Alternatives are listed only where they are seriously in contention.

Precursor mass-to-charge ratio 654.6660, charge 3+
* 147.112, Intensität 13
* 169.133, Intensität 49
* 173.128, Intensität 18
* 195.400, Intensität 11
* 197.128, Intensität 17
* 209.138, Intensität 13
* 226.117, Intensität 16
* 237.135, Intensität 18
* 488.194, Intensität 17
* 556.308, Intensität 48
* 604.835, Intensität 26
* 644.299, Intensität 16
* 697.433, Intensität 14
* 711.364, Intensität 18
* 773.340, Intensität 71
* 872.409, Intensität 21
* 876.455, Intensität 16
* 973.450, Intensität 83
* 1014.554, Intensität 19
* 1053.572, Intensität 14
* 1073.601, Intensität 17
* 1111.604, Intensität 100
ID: QATVLDTFLTVERPQED
ID confidence: probable
Modifications: none
Molecular formula: C85H136N22O31
Monoisotopic mass: 1960.9742 Da
Cleavages seen: 6 of 16
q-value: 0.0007
Observed mass: 1960.976 Da
Peak annotations: 488.194: y4; 644.299: y5; 711.364: b7-H2O; 773.340: y6; 872.409: y7; 876.455: b8; 973.450: y8

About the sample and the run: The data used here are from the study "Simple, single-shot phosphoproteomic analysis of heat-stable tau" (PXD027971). The study covers Macaca mulatta and Rattus norvegicus. Recorded for this sample: material: dorsolateral prefrontal cortex; time: 7 years of age; age group: young; extract: heat-stable fraction, total lysate (unenriched). The peptides come from proteins digested with trypsin. The experiment used Q Exactive as its mass spectrometer.